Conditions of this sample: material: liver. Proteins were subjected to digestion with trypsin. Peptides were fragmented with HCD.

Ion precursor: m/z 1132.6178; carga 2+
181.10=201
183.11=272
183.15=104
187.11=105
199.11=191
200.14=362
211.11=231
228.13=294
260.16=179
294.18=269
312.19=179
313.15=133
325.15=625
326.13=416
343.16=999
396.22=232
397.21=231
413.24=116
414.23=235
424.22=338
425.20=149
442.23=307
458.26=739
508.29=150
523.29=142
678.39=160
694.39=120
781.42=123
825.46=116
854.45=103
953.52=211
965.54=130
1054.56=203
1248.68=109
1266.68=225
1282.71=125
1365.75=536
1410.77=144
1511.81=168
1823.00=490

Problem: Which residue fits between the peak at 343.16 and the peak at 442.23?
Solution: It works out to 99.07, which fits valine (V) (residue mass 99.07).

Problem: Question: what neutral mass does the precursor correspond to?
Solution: Applying (m/z − 1.00728) × 2 yields 2263.221 Da.

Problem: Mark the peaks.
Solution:
internal PT-18: 181.10
internal PT: 199.11
a2: 200.14
b2-17: 211.11
b2: 228.13
y2: 260.16
internal PTL-18: 294.18
internal PTL: 312.19
b3-18: 325.15
b3-17: 326.13
b3: 343.16
internal PTLT: 413.24
a4: 414.23
b4-18: 424.22
b4-17: 425.20
b4: 442.23
y4: 458.26
y6: 694.39
y7: 781.42
b8: 854.45
y9: 965.54
y12: 1282.71
y14: 1410.77
y15: 1511.81
y18: 1823.00

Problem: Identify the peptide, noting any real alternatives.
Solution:
#1 QVDVPTLTGAFGILASHVPTLQ (0.99)